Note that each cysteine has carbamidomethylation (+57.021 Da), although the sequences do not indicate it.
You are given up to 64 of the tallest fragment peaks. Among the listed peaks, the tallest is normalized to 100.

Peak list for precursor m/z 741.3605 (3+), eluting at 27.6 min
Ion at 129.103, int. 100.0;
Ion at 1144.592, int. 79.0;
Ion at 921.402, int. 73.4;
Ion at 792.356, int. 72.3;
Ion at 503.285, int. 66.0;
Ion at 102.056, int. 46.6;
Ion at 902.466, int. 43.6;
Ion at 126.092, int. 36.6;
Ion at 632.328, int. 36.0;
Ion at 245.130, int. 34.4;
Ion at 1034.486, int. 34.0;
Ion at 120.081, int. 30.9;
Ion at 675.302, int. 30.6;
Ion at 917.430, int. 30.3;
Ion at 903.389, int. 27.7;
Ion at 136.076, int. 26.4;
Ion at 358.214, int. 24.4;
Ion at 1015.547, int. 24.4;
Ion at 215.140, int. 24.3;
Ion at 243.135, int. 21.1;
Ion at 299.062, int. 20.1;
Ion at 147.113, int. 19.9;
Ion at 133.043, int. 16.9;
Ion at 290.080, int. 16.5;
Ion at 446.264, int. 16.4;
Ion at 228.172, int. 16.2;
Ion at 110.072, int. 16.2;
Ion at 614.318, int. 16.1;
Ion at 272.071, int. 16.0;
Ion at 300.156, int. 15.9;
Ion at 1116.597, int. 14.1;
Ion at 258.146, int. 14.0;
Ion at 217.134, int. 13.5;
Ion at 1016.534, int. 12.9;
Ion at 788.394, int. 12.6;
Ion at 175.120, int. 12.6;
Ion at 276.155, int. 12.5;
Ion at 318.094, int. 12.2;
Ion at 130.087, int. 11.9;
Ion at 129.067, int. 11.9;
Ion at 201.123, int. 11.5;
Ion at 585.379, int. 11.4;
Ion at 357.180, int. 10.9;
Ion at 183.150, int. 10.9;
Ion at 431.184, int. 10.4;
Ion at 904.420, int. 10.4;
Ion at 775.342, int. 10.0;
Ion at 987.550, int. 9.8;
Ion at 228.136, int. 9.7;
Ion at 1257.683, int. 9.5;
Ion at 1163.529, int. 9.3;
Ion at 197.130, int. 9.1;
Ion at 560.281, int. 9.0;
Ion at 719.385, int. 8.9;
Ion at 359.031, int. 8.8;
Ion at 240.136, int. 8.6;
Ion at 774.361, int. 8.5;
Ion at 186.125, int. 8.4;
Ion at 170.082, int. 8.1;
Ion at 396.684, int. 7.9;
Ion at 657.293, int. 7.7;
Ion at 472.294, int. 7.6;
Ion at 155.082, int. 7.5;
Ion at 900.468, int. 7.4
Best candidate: KVPFISDDLEIECEGK(mal)EK (50%); KVPFLSDDLEIECEGK(mal)EK (50%)
Leucine and isoleucine cannot be told apart here.
Peak identities for the first candidate:
102.056 → imm. E
120.081 → imm. F
129.103 → y1-H2O
130.087 → y1-NH3
133.043 → imm. C(cam)
147.113 → y1
228.136 → b4-NH3++
228.172 → b2
258.146 → y2-H2O
276.155 → y2
318.094 → internal-SDD
358.214 → internal-PFI
431.184 → internal-ISDD
472.294 → b4
560.281 → internal-PFISD
585.379 → b5
675.302 → internal-PFISDD
902.466 → b8
987.550 → a9
1015.547 → b9
1016.534 → b9 isotope
1116.597 → a10
1144.592 → b10
1257.683 → b11

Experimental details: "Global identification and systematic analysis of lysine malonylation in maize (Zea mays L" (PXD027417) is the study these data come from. Sample organism: Zea mays. Sample details: strain: Qingnong-11; material: young leaves; time: four-leaf stage; setting: greenhouse, 25 °C; extract: anti-malonyllysine antibody enrichment of tryptic peptides. The protease used was trypsin. Instrument: Q Exactive Plus; fragmentation: HCD.